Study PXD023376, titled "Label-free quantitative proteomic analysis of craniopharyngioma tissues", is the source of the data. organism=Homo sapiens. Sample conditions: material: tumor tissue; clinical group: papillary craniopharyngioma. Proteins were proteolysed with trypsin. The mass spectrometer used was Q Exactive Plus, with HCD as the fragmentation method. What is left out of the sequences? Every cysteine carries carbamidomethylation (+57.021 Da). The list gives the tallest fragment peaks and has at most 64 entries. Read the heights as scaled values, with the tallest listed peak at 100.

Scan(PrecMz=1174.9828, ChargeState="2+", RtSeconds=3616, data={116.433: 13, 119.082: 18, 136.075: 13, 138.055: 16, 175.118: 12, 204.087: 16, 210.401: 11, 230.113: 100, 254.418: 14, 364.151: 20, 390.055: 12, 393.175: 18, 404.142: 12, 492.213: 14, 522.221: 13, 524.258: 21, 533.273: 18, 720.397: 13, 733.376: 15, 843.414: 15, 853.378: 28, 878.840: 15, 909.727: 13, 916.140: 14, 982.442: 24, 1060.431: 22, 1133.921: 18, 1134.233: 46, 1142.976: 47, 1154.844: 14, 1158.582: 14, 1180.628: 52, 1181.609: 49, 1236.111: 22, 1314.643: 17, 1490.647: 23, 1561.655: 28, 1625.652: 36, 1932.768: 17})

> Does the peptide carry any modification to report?
Yes, as follows: oxidation on M11.

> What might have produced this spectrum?
TQYEAMASSNM[+15.9949]HEAEEWYR - near certain

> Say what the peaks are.
136.075 -> imm(Y) | 175.118 -> y1 | 230.113 -> b2 | 364.151 -> internal YEA | 393.175 -> b3 | 522.221 -> b4 | 524.258 -> y3 | 853.378 -> y6 | 878.840 -> y14²⁺ | 982.442 -> y7 | 1060.431 -> y17²⁺ | 1142.976 -> p-CH4SO²⁺ | 1561.655 -> y13-CH4SO | 1625.652 -> y13

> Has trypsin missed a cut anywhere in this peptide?
Missed cleavages: none.

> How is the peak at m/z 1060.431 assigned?
The identity of the m/z 1060.431 peak is y17²⁺: the last 17 residues (YEAMASSNMHEAEEWYR), charge 2+.

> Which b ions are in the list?
b2, b3 and b4.